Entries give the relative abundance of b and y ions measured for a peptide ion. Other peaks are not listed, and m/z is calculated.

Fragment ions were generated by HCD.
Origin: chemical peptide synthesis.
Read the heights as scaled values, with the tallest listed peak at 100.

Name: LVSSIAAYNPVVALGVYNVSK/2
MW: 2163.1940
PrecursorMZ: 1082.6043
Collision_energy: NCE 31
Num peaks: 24
147.11 4 y1+
213.16 15 b2+
234.14 9 y2+
300.19 6 b3+
333.21 3 y3+
387.22 8 b4+
447.26 11 y4+
500.31 3 b5+
525.30 6 y10++
571.34 3 b6+
610.32 22 y5+
642.38 7 b7+
709.39 8 y6+
766.41 35 y7+
879.49 19 y8+
919.49 5 b9+
950.53 33 y9+
1049.60 16 y10+
1148.67 6 y11+
1245.72 100 y12+
1359.76 35 y13+
1522.83 26 y14+
1593.86 16 y15+
1664.90 20 y16+

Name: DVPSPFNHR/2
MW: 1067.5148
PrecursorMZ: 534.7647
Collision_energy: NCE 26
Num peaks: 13
175.12 1 y1+
215.10 5 b2+
312.16 1 b3+
335.67 14 y5++
379.19 3 y6++
399.19 1 b4+
426.22 1 y3+
427.72 100 y7++
477.25 4 y8++
573.29 1 y4+
670.34 17 y5+
757.37 5 y6+
854.43 22 y7+

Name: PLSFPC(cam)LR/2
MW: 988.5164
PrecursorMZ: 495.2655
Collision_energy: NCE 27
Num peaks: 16
175.12 2 y1+
211.14 28 b2+
273.15 2 y4++
288.20 1 y2+
298.18 13 b3+
346.68 1 y5++
445.24 3 b4+
446.74 1 y7++
448.23 1 y3+
542.30 1 b5+
545.29 38 y4+
692.35 15 y5+
702.33 1 b6+
779.39 100 y6+
815.41 1 b7+
892.47 23 y7+

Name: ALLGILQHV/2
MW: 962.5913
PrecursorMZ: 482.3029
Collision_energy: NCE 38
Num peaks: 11
118.09 1 y1+
185.13 46 b2+
255.15 100 y2+
298.21 2 b3+
305.19 1 y5++
355.23 7 b4+
383.20 11 y3+
496.29 20 y4+
609.37 6 y5+
666.39 30 y6+
779.48 11 y7+

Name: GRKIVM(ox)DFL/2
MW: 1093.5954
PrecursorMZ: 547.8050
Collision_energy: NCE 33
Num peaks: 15
132.10 15 y1+
214.13 9 b2+
279.17 37 y2+
342.22 8 b3+
351.21 28 b6++
408.72 100 b7++
441.24 13 y7++
455.31 28 b4+
482.26 35 b8++
541.23 3 y4+
554.38 45 b5+
701.41 40 b6+
816.44 55 b7+
881.48 2 y7+
963.51 10 b8+

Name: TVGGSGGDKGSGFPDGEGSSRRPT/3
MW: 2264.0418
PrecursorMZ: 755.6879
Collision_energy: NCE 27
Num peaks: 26
201.12 18 b2+
217.12 1 y2+
258.14 2 b3+
308.68 1 y5++
315.17 1 b4+
380.71 6 y7++
473.74 46 y9++
579.78 7 y11++
631.27 2 b8+
653.31 1 y12++
681.82 3 y13++
725.34 3 y14++
753.85 22 y15++
759.36 2 b9+
817.90 20 y16++
875.41 3 y17++
903.92 6 y18++
932.43 11 y19++
946.47 8 y9+
975.95 6 y20++
1004.46 8 y21++
1024.97 7 b22++
1032.97 100 y22++
1082.50 2 y23++
1107.51 2 b13+
1319.59 7 b15+

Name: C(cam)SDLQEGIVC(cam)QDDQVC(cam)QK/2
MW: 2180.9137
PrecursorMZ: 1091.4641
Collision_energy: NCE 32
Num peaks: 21
147.11 3 y1+
248.07 13 b2+
275.17 3 y2+
363.10 100 b3+
435.20 70 y3+
476.18 36 b4+
534.27 27 y4+
604.24 23 b5+
662.33 21 y5+
733.28 16 b6+
777.36 29 y6+
790.30 23 b7+
892.38 24 y7+
903.39 22 b8+
1002.46 12 b9+
1020.44 21 y8+
1180.47 82 y9+
1279.54 70 y10+
1392.62 9 y11+
1449.65 36 y12+
1578.69 16 y13+

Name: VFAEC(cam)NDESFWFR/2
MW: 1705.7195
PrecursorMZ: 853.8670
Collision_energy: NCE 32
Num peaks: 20
175.12 27 y1+
247.14 100 b2+
318.18 35 b3+
322.19 43 y2+
447.22 6 b4+
508.27 38 y3+
607.25 1 b5+
630.76 7 y9++
655.34 23 y4+
695.28 2 y10++
742.37 55 y5+
804.33 2 y12++
836.32 2 b7+
871.41 46 y6+
986.44 34 y7+
1100.48 54 y8+
1260.51 79 y9+
1389.55 48 y10+
1460.59 77 y11+
1607.66 4 y12+

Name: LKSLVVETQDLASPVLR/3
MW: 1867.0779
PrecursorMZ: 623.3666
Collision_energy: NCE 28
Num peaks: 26
175.12 8 y1+
242.19 8 b2+
242.67 14 y4++
286.18 9 y5++
288.20 7 y2+
387.27 4 y3+
435.77 3 b8++
442.30 2 b4+
484.32 51 y4+
499.79 5 y9++
499.80 5 b9++
541.37 14 b5+
550.31 6 y10++
557.31 18 b10++
571.36 79 y5+
613.85 3 b11++
640.44 14 b6+
642.39 100 y6+
755.48 24 y7+
769.48 12 b7+
870.50 43 y8+
998.56 8 y9+
1099.61 3 y10+
1113.61 18 b10+
1226.70 3 b11+
1297.74 3 b12+

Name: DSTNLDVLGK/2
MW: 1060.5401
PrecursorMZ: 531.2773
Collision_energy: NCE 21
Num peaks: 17
147.11 7 y1+
203.07 62 b2+
204.13 89 y2+
304.11 10 b3+
317.22 43 y3+
379.72 6 y7++
416.29 20 y4+
418.16 15 b4+
430.25 94 y8++
473.76 16 y9++
644.40 67 y6+
646.27 7 b6+
745.34 13 b7+
758.44 100 y7+
858.42 18 b8+
859.49 85 y8+
915.44 2 b9+

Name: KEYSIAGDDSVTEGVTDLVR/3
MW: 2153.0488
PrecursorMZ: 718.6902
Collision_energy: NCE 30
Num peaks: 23
175.12 16 y1+
258.14 6 b2+
274.19 7 y2+
387.27 13 y3+
421.21 8 b3+
495.27 5 y9++
502.30 16 y4+
533.74 9 b10++
603.35 58 y5+
621.32 11 b5+
633.80 7 b12++
692.36 17 b6+
702.41 16 y6+
726.83 5 b14++
759.44 100 y7+
864.41 7 b8+
888.48 37 y8+
979.44 9 b9+
989.53 60 y9+
1066.47 20 b10+
1165.54 17 b11+
1266.58 4 b12+
1452.65 5 b14+

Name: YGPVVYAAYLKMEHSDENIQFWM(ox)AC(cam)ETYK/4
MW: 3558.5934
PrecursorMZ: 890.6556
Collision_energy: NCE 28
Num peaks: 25
147.11 23 y1+
221.09 17 b2+
310.18 19 y2+
318.14 10 b3+
411.22 39 y3+
417.21 24 b4+
516.28 42 b5+
540.27 19 y4+
552.73 16 y8++
679.34 18 b6+
700.30 33 y5+
743.38 11 b13++
750.38 18 b7+
771.33 100 y6+
819.39 13 b21+++
821.42 14 b8+
918.37 81 y7+
1034.48 55 b18++
1091.02 18 b19++
1097.57 10 b10+
1104.45 67 y8+
1155.05 25 b20++
1228.58 18 b21++
1251.52 57 y9+
1379.58 13 y10+

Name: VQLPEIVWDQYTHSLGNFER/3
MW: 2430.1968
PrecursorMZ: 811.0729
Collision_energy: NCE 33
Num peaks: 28
175.12 14 y1+
228.13 100 b2+
304.16 4 y2+
341.22 16 b3+
451.23 6 y3+
480.24 2 y8++
565.27 3 y4+
612.29 2 y10++
622.29 16 y5+
676.32 6 y11++
733.84 5 y12++
735.38 12 y6+
805.40 2 b13++
822.41 24 y7+
826.88 29 y13++
876.41 14 y14++
932.95 8 y15++
933.97 4 b16++
959.47 21 y8+
997.47 25 y16++
1046.00 30 y17++
1060.52 19 y9+
1102.54 5 y18++
1223.58 15 y10+
1351.64 13 y11+
1466.67 16 y12+
1652.75 16 y13+
1751.81 3 y14+

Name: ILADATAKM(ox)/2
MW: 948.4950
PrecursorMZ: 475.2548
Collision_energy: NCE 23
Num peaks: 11
166.05 64 y1+
227.18 39 b2+
294.15 5 y2+
298.21 5 b3+
365.19 4 y3+
418.71 6 y8++
466.23 23 y4+
537.27 10 y5+
652.30 17 y6+
723.33 100 y7+
836.42 17 y8+